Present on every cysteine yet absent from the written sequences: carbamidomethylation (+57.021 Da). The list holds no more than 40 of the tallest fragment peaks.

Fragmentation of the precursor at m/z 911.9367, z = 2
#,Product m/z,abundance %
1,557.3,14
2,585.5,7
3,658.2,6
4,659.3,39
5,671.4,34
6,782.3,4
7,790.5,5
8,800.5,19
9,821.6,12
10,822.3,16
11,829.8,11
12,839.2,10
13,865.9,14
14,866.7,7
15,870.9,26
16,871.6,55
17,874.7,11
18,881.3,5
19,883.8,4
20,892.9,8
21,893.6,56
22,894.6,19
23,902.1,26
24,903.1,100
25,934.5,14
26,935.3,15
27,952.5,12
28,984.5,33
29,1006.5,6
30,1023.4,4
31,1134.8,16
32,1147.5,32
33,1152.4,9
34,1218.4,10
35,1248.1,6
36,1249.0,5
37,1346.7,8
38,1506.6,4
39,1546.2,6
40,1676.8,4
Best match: QTSCQAYIAENPEALK
Confidence in the match: 99%
Not ruled out: -
Modifications: only the fixed ones
Calculated mass: 1821.8567 Da
Matched intensity: 64%
Cleavages seen: 9 of 15
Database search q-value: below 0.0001
Observed mass: 1821.859 Da
Residues whose order the peaks leave open: Q1-S3, P12-K16
Peaks accounted for:
- 557.3: y5
- 658.2: b6-H2O
- 659.3: b6-NH3
- 671.4: y6
- 782.3: y7-H2O
- 800.5: y7
- 822.3: b7-NH3
- 839.2: b7
- 871.6: y8
- 903.1: precursor-H2O(2+)
- 934.5: b8-H2O
- 935.3: b8-NH3
- 952.5: b8
- 984.5: y9
- 1006.5: b9-NH3
- 1023.4: b9
- 1147.5: y10
- 1152.4: b10
- 1218.4: y11
- 1346.7: y12
- 1506.6: y13

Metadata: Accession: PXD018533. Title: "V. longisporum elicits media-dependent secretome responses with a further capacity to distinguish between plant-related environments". In terms of species, the sample is from Verticillium longisporum. The sample: strain: Vl43; material: culture supernatant (exoproteome); medium: simulated xylem medium; time: 4 days in test medium after 4 days pre-culture. Digested with trypsin. Fragmentation was carried out by CID, with LTQ Orbitrap Velos as the instrument. Fragment m/z values are accurate only to about 0.5.